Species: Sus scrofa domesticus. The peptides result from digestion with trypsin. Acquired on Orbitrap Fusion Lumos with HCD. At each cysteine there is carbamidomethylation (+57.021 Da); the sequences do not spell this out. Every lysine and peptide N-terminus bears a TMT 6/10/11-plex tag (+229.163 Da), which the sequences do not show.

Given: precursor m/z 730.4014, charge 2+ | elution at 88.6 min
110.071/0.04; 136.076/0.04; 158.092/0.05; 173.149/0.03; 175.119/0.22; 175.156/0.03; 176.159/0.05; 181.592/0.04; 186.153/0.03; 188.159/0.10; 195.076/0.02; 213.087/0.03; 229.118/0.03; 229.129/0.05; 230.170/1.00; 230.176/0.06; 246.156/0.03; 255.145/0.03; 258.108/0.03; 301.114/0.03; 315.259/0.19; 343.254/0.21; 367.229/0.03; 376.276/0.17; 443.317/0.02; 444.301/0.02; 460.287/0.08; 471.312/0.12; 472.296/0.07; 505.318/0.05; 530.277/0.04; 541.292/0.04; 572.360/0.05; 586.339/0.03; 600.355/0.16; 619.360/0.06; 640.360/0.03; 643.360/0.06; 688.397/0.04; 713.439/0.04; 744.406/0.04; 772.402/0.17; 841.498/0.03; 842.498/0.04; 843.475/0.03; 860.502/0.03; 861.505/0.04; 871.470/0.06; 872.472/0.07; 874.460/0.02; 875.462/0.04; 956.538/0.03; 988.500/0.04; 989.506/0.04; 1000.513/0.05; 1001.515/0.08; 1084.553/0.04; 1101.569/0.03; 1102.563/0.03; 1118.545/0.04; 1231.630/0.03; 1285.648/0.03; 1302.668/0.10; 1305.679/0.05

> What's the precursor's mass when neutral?
From (m/z − 1.00728) × 2 we get 1458.788 Da.

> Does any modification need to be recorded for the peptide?
No, none.

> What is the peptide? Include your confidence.
  LENGEVETIAR (secure)

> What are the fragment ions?
y(1) 175.119 | y(2) 246.156 | y(4) 460.287 | y(6) 688.397 | y(8) 874.460 | y(9) 988.500 | b(1) 343.254 | b(2) 472.296 | b(3) 586.339 | b(4) 643.360 | b(5) 772.402 | b(6) 871.470 | b(7) 1000.513 | b(8) 1101.569 | y(1)-NH3 158.092 | y(2)-NH3 229.129 | a(1) 315.259 | a(2) 444.301 | a(5) 744.406 | a(6) 843.475 | int. ENG 301.114 | cleaved tag 230.170 | y(9) M+1 989.506 | b(8) M+1 1102.563
Apparently also in the isolation window: IQELQNEK (2+), giving y(1) 376.276 | b(2) 471.312 | y(2) 505.318 | b(3) 600.355 | y(3) 619.360 | b(4) 713.439 | b(5) 841.498 | y(5) 860.502